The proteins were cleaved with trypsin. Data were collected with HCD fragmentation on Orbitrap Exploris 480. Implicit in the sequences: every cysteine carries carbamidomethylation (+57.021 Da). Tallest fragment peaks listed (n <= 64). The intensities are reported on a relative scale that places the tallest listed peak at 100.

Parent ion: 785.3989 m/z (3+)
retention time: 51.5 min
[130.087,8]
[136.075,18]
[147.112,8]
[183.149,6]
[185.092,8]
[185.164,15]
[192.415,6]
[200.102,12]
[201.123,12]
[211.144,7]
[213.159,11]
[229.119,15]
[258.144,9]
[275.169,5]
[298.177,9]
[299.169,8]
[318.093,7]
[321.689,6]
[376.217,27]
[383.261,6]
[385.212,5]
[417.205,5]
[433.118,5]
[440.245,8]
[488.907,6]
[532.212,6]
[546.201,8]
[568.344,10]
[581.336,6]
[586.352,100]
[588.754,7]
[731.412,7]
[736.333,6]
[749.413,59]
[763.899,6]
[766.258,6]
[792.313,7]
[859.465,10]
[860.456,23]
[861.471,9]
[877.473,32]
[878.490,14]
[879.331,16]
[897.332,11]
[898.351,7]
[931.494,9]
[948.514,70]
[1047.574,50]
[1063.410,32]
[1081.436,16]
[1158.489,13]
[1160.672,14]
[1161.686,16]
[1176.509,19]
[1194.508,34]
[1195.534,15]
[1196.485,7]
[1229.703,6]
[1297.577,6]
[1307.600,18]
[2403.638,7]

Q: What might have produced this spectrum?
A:
- LDDSDYTSPSIIVAQYPLTQK (confident)

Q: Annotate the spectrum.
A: 130.087 (y1-NH3) | 136.075 (imm(Y)) | 147.112 (y1) | 183.149 (internal PL-CO) | 185.092 (internal SP) | 185.164 (internal IV-CO) | 200.102 (internal AQ) | 201.123 (a2) | 211.144 (internal PL) | 213.159 (internal IV) | 229.119 (b2) | 258.144 (y2-NH3) | 275.169 (y2) | 298.177 (internal PSI) | 299.169 (internal VAQ) | 318.093 (internal DDS) | 376.217 (y3) | 433.118 (internal DDSD) | 440.245 (internal PLTQ) | 546.201 (b5) | 568.344 (y5-H2O) | 586.352 (y5) | 731.412 (y6-H2O) | 749.413 (y6) | 792.313 (b7-H2O) | 859.465 (y7-H2O) | 860.456 (y7-NH3) | 877.473 (y7) | 879.331 (b8-H2O) | 897.332 (b8) | 931.494 (y8-NH3) | 948.514 (y8) | 1047.574 (y9) | 1063.410 (b10-H2O) | 1081.436 (b10) | 1160.672 (y10) | 1161.686 (y10 13C) | 1176.509 (b11-H2O) | 1194.508 (b11) | 1307.600 (b12)